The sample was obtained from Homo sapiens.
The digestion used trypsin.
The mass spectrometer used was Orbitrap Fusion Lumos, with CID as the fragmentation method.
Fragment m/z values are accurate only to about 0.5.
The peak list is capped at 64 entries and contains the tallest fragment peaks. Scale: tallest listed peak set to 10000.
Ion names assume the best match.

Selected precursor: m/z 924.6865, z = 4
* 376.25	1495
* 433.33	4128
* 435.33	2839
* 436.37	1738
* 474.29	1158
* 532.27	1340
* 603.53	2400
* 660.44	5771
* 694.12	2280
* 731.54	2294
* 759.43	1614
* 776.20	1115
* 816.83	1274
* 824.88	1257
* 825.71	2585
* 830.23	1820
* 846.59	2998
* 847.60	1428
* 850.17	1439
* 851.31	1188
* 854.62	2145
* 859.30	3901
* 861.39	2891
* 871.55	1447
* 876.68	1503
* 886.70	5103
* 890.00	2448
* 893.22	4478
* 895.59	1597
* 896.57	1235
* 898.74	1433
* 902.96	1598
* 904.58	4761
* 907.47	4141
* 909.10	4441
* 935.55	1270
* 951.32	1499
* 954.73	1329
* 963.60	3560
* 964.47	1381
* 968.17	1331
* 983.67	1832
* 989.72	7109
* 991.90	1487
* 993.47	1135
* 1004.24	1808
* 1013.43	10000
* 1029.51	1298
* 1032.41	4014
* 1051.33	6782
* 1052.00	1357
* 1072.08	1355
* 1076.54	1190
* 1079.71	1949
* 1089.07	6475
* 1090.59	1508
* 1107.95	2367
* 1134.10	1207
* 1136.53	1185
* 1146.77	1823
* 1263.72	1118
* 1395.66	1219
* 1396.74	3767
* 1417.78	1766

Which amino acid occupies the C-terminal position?
That is lysine (K).

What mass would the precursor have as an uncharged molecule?
3694.717 Da. Working: subtract the proton mass 1.00728 from the m/z, then multiply by 4.

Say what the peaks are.
- 376.25: y1
- 433.33: y2
- 603.53: y4
- 660.44: y5
- 731.54: y6
- 846.59: y7
- 993.47: y8
- 968.17: y24 3+
- 1136.53: b8
- 694.12: b10 2+
- 759.43: b11 2+
- 963.60: b15 2+
- 1076.54: b17 2+
- 954.73: y15 2+ or b15-H2O 2+
- 847.60: y7 M+1

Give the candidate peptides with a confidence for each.
[+229.1629]-GTDYENVQIHMGTIHPEFC[+57.0215]DEM[+15.9949]DAGGLGK[+229.1629] (98%)

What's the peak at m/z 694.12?
Assignment for m/z 694.12: b10 2+, i.e. the first 10 residues (GTDYENVQIH), charge 2+.

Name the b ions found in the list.
b8, b10, b11, b15 and b17.

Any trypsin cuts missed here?
Count: 0.

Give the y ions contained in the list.
y1, y2, y4, y5, y6, y7, y8 and y24.